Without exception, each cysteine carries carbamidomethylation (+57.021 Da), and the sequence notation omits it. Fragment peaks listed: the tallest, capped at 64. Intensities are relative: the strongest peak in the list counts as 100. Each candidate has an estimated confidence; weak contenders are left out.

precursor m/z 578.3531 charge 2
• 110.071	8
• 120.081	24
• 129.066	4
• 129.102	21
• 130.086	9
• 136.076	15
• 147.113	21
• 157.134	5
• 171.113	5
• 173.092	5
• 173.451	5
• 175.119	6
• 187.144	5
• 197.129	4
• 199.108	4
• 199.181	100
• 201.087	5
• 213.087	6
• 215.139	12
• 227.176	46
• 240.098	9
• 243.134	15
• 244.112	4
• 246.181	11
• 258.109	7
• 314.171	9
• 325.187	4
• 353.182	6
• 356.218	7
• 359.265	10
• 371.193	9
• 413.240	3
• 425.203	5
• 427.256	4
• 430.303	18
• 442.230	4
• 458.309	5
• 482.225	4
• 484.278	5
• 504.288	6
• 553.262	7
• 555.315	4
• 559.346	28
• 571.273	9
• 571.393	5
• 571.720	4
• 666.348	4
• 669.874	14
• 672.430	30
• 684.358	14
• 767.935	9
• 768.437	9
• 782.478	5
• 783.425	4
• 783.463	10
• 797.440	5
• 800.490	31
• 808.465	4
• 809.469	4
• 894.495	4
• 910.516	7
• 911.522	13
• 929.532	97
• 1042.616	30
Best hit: ILEQIEALVK
Confidence: 99%
Mods: none; Chemical formula: C53H94N12O16; Theoretical neutral mass: 1154.6911 Da; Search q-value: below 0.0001; Protein match: Dynamin-like domain-containing protein (SMUL_0554, A0AA86AJT5); Stretches of unproven order: none
Interpreted peaks: y1 147.113; y2 246.181; y3 359.265; y4 430.303; y5 559.346; y6 672.430; y7 800.490; y8 929.532; y9 1042.616; b2 227.176; b3 356.218; b4 484.278; b7 797.440; y1-H2O 129.102; y1-NH3 130.086; y7-H2O 782.478; y7-NH3 783.463; y8-H2O 911.522; a2 199.181; EA-CO internal 173.092; EA internal 201.087; LE-CO internal 215.139; EQ-H2O internal 240.098; LE internal 243.134; EQ internal 258.109; IEA internal 314.171; LEQ-H2O internal 353.182; LEQ internal 371.193; EALV internal 413.240; IEAL internal 427.256; QIEA internal 442.230

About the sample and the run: Species in the dataset: Sulfurospirillum multivorans and Sulfurospirillum cavolei NBRC 109482. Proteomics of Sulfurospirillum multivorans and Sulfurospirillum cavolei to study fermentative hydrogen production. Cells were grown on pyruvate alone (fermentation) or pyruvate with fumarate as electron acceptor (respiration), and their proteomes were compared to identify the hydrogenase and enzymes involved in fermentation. Conditions of this sample: material: cells; extract: crude extract, short SDS gel cleanup. Cleaved with trypsin. The instrument was Orbitrap Fusion, and the fragmentation method was HCD.